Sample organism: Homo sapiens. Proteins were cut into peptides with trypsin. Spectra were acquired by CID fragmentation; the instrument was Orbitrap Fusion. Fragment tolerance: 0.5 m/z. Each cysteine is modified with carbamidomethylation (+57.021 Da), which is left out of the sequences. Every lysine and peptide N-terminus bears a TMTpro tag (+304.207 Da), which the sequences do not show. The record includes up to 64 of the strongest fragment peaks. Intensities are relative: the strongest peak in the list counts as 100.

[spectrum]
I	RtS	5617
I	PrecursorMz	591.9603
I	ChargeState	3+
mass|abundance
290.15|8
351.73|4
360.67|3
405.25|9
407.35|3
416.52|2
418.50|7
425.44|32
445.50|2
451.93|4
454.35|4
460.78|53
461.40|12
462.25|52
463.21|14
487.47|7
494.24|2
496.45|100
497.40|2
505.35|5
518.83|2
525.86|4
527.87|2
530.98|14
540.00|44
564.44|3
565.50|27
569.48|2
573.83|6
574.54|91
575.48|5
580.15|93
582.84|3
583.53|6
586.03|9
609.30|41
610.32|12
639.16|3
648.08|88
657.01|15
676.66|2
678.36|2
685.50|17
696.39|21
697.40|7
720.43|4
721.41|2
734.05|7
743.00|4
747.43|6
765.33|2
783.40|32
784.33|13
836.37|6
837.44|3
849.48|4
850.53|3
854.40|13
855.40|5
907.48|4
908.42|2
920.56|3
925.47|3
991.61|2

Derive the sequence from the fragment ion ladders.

The precursor appears at m/z 591.9603 with charge 3+; its neutral mass is 1772.859 Da.

The y-ion series, read from the C-terminus, with a start of 19.018 (water plus a proton):
y2 290.15: +271.13 = possibly D + R (order not shown)
y3 405.25: +115.10 = D
y4 462.25: +57.00 = G
y5 609.30: +147.05 = F
y6 696.39: +87.09 = S
y7 783.40: +87.01 = S
y8 854.40: +71.00 = A
y9 925.47: +71.07 = A
MH+ minus the last y ion: 848.40 = an unread stretch

b ladder, read from the N-terminal end, beginning with a proton (1.007):
b1 418.50: +417.49 = L/I with the terminal +304.21
b2 505.35: +86.85 = S
b4 720.43: +215.08 = possibly N + T, or Q + S (order not shown)
b5 849.48: +129.05 = E
b6 920.56: +71.08 = A
b7 991.61: +71.05 = A

From these steps alone: LS<gap 215.08>EAASSFGD<gap 271.13>. L is written for L/I.

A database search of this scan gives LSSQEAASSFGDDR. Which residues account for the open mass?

SQ weighs 215.091, for the gap of 215.08.
DR weighs 271.128, for the gap of 271.13.
Total: 1772.850 Da calculated, 1772.859 Da from the precursor.

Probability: 0.99
Assignments: 290.15 is y2 +DR; 405.25 is y3 +D; 462.25 is y4 +G; 609.30 is y5 +F; 696.39 is y6 +S; 783.40 is y7 +S; 854.40 is y8 +A; 925.47 is y9 +A; 527.87 is y10^2 +E; 418.50 is b1 +L; 505.35 is b2 +S; 720.43 is b4 +SQ; 849.48 is b5 +E; 425.44 is b5^2; 920.56 is b6 +A; 460.78 is b6^2; 991.61 is b7 +A; 496.45 is b7^2; 540.00 is b8^2 +S; 657.01 is b10^2 +SF; 685.50 is b11^2 +G; 743.00 is b12^2 +D; 765.33 is y7-H2O; 836.37 is y8-H2O; 907.48 is y9-H2O; 530.98 is b8-H2O^2; 574.54 is b9-H2O^2; 648.08 is b10-H2O^2; 564.44 is a3; 586.03 is parent-H2O^3; 610.32 is y5 13C; 697.40 is y6 13C; 721.41 is b4 13C; 784.33 is y7 13C; 837.44 is y8-H2O 13C; 850.53 is b5 13C; 855.40 is y8 13C